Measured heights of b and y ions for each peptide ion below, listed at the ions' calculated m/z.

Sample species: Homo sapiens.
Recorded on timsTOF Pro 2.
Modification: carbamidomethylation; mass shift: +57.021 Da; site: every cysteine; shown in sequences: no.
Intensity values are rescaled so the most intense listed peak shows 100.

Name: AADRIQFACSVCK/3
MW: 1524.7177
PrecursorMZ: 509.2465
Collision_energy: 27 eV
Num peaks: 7
327.1409 71 y5++
653.2745 13 y5
655.3522 27 b6
692.3290 37 y11++
724.3116 47 y6
727.8476 63 y12++
871.3801 100 y7

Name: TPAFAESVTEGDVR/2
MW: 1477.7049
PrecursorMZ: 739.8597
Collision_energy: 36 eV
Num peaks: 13
270.1448 19 b3
274.1874 39 y2
389.2143 36 y3
417.2133 34 b4
446.2358 66 y4
575.2784 14 y5
617.2930 70 b6
676.3260 100 y6
862.4265 31 y8
991.4691 83 y9
1062.5062 17 y10
1209.5746 75 y11
1280.6117 47 y12

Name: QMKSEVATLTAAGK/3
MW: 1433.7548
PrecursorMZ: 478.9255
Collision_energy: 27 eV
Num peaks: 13
331.1976 59 y7++
346.2085 52 y4
388.2013 43 b3
416.2504 57 y9++
447.2562 31 y5
560.3402 39 y6
604.2759 100 b5
661.3879 57 y7
703.3444 13 b6
732.4250 52 y8
774.3815 13 b7
831.4935 27 y9
875.4291 99 b8

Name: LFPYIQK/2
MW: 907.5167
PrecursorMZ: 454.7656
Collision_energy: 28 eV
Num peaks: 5
275.1714 46 y2
388.2554 42 y3
551.3188 100 y4
648.3715 65 y5
795.4399 62 y6

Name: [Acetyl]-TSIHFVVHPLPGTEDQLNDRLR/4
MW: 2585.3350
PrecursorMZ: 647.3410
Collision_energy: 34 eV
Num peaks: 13
457.7620 52 y7++
481.2405 23 b4
482.2560 57 b8++
587.3244 73 b10++
628.3090 17 b5
630.3206 20 y10++
707.3577 100 y12++
727.3774 29 b6
763.8997 38 y13++
812.4261 8 y14++
826.4457 22 b7
880.9556 17 y15++
914.5167 22 y7

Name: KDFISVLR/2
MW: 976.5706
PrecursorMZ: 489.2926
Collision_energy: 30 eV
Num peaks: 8
244.1292 8 b2
288.2030 37 y2
391.1976 51 b3
474.3035 100 y4
587.3875 7 y5
734.4559 61 y6
803.4662 46 b7
849.4828 63 y7

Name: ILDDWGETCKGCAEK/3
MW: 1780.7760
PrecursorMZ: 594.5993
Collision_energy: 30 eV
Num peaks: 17
276.1554 33 y2
347.1925 18 y3
457.2293 33 b4
564.2446 88 y5
570.2446 99 y10++
643.3086 41 b5
663.2843 49 y11++
692.3396 55 y6
720.7977 84 y12++
778.3112 99 y13++
818.3425 73 b14++
834.8533 42 y14++
852.3702 16 y7
953.4179 19 y8
1082.4604 32 y9
1139.4819 100 y10
1440.5883 37 y12

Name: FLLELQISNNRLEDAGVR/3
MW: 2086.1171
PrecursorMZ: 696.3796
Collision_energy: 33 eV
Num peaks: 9
374.2438 13 b3
615.8129 65 y11++
672.3549 30 y12++
736.3842 68 y13++
792.9263 100 y14++
857.4476 28 y15++
913.9896 43 y16++
915.5007 14 y8
970.5316 34 y17++